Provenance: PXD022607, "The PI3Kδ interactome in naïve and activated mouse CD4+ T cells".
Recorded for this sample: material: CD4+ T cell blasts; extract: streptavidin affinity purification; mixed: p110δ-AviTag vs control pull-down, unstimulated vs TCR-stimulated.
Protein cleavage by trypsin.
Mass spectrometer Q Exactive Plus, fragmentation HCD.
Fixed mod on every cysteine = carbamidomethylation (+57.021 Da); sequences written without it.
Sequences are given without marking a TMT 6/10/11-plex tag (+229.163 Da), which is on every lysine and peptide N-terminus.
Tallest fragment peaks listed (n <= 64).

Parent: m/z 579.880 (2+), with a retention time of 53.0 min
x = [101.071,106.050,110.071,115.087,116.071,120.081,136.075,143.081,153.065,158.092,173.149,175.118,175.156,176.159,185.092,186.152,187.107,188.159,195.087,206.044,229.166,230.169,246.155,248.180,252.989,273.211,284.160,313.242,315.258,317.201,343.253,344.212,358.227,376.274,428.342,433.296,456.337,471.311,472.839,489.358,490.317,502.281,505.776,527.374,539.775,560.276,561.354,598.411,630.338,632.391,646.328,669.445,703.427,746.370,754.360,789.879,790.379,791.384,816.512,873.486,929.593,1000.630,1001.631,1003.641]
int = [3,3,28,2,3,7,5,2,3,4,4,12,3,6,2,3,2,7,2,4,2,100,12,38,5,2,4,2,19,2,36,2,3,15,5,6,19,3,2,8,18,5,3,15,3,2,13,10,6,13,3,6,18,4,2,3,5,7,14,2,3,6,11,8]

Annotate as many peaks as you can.
230.169 intact tag; 315.258 a(1); 343.253 b(1); 376.274 y(1); 428.342 a(2); 433.296 y(2); 456.337 b(2); 490.317 y(3); 527.374 b(3); 561.354 y(4); 598.411 b(4); 632.391 y(5); 669.445 b(5); 703.427 y(6); 816.512 y(7)

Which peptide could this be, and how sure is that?
LIAAAGGK
Chance of being right: 99%

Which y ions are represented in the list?
y1, y2, y3, y4, y5, y6 and y7.

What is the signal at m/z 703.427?
The peak at m/z 703.427 belongs to y(6), i.e. the last 6 residues (AAAGGK), charge 1+.

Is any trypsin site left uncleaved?
Missed sites: 0.